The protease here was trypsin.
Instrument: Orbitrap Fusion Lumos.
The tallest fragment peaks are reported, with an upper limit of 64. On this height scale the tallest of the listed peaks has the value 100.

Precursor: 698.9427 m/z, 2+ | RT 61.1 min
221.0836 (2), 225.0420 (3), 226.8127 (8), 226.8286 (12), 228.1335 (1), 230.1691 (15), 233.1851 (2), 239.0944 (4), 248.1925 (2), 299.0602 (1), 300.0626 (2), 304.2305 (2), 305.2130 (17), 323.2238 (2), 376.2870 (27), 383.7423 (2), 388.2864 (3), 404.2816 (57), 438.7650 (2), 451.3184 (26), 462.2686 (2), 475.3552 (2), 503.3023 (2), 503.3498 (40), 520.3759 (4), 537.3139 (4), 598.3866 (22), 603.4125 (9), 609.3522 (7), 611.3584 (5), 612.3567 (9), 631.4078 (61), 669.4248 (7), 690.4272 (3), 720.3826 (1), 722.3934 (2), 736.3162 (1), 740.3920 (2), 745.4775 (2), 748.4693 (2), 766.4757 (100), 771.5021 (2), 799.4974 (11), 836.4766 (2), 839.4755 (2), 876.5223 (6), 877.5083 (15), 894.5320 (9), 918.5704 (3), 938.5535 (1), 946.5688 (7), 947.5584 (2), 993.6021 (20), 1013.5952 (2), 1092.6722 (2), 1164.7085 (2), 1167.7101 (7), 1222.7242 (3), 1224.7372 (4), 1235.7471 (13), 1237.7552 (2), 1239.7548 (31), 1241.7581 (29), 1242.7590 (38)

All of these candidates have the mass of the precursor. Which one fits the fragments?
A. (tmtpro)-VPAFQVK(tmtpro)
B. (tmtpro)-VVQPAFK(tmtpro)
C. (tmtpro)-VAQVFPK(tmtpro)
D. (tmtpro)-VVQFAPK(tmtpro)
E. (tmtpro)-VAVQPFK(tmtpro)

Select B ((tmtpro)-VVQPAFK(tmtpro)). In terms of matched b and y ions, the counts are 4 for A, 12 for B, 4 for C, 9 for D and 6 for E.

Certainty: very strong
Peak annotations: {"int. VQ": 228.1335, "intact tag": 305.2130, "a1": 376.2870, "y4 2+": 383.7423, "b1": 404.2816, "y1": 451.3184, "a2": 475.3552, "b2": 503.3498, "y2": 598.3866, "a3": 603.4125, "b3": 631.4078, "y3": 669.4248, "prec-NH3 2+": 690.4272, "y4-H2O": 748.4693, "y4": 766.4757, "a5": 771.5021, "b5": 799.4974, "y5-NH3": 877.5083, "y5": 894.5320, "a6": 918.5704, "b6": 946.5688, "y6": 993.6021}